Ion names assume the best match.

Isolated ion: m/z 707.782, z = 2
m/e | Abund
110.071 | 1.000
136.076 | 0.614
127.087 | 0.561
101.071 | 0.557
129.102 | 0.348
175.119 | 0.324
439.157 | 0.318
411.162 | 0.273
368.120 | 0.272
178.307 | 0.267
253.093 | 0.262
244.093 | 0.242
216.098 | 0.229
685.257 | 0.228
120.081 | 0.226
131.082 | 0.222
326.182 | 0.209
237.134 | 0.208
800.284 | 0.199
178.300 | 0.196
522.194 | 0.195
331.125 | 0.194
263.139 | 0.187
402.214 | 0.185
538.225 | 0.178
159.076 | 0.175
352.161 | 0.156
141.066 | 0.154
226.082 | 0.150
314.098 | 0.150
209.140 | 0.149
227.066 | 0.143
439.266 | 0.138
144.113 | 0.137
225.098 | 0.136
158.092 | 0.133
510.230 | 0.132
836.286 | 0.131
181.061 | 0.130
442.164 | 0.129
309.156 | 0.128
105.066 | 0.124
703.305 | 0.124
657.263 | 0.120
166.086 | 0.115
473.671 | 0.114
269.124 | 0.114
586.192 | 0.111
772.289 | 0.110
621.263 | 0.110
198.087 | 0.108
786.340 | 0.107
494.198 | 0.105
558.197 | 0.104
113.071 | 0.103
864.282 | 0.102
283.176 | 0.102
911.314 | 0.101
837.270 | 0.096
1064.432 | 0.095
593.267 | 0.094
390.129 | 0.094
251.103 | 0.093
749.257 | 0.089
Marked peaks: imm. Q at 101.07, imm. H at 110.07, imm. F at 120.08, a2 at 131.08, imm. Y at 136.08, b2-H2O at 141.07, b2 at 159.08, y1 at 166.09, b3-H2O at 269.12, int(SQD) at 331.13, int(DHV) at 352.16, int(DDH) at 368.12, y3 at 402.21, int(ADDH) at 439.16, y6 at 703.31, y7-CH4SO at 786.34, y9-CH4SO at 1064.43
Possible identities:
#1 ASQDYM[Oxidation]ADDHVF - 0.60

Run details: The sample was taken from Scylla paramamosain. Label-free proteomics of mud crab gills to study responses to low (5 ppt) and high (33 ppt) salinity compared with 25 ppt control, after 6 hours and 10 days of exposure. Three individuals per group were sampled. The sample was digested using trypsin. The measurements used Orbitrap Fusion Lumos as the mass spectrometer and HCD for fragmentation.